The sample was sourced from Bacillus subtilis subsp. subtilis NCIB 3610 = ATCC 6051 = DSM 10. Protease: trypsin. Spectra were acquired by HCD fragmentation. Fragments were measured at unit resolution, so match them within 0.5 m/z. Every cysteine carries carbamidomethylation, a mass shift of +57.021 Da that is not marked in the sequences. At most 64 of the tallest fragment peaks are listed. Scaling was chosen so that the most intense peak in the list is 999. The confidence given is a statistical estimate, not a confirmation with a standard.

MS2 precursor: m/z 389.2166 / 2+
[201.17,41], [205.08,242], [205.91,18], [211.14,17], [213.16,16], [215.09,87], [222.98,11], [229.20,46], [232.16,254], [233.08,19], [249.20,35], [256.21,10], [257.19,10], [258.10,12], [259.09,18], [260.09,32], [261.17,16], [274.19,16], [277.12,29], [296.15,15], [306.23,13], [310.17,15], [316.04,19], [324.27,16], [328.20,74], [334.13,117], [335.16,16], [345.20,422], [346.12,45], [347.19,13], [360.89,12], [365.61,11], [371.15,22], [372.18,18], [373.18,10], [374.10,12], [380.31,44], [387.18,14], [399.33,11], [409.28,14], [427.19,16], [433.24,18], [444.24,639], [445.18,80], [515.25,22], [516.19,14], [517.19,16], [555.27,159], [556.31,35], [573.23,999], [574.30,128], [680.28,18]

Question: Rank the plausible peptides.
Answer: GFEVIGR (confidence 0.99)

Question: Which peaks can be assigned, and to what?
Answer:
ion	m/z
y2	232.16
y3	345.20
y4	444.24
y5	573.23
b2	205.08
b3	334.13
y2-NH3	215.09
y3-NH3	328.20
y5-H2O	555.27
precursor-H2O²⁺	380.31
y4 iso1	445.18
y5 iso1	574.30

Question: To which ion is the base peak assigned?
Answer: The ion y5 accounts for m/z 573.23: the last 5 residues (EVIGR), charge 1+.

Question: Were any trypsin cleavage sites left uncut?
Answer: Missed cleavages: none.

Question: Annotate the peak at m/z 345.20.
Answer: The signal at m/z 345.20 corresponds to y3, namely the last 3 residues (IGR), charge 1+.

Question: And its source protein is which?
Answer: Transcriptional repressor CcpN (ccpN, O34994), residues 187 to 193.